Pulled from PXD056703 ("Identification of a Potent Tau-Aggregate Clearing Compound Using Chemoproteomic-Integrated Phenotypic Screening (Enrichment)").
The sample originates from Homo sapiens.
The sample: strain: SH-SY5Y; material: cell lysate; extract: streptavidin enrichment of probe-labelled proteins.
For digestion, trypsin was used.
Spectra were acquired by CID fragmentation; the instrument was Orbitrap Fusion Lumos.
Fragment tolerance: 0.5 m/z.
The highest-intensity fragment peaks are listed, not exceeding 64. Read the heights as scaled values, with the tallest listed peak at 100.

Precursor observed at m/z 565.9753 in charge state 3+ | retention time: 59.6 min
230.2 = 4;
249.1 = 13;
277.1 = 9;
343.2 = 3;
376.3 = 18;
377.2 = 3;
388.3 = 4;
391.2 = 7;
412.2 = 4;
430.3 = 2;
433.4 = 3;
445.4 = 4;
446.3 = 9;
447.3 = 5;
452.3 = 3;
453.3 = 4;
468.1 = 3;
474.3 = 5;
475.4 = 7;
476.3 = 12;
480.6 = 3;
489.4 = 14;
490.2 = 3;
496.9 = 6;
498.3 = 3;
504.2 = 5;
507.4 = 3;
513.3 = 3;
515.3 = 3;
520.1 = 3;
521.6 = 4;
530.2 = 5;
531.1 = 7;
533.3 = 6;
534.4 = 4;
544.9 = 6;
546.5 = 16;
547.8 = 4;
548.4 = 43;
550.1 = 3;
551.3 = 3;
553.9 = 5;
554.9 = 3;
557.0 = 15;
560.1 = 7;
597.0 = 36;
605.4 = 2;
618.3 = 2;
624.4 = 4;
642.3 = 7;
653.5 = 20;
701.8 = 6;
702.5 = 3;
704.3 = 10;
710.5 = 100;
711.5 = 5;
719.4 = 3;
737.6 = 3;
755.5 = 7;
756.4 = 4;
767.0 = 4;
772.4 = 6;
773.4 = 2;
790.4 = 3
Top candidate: YLNLTVSEDK[TMT6plex]ER
Estimated probability: 99%
Mass error: -0.1 ppm
Matched intensity: 44%
Species: Homo sapiens
Precursor neutral mass: 1694.904 Da
Order taken from the database: Y1-L2, S7-R12
Annotated peaks:
ion	m/z
a2	249.1
b2	277.1
b3	391.2
a4	476.3
b4	504.2
y7(2+)	546.5
y8(2+)	597.0
b5	605.4
y9(2+)	653.5
b6	704.3
y10(2+)	710.5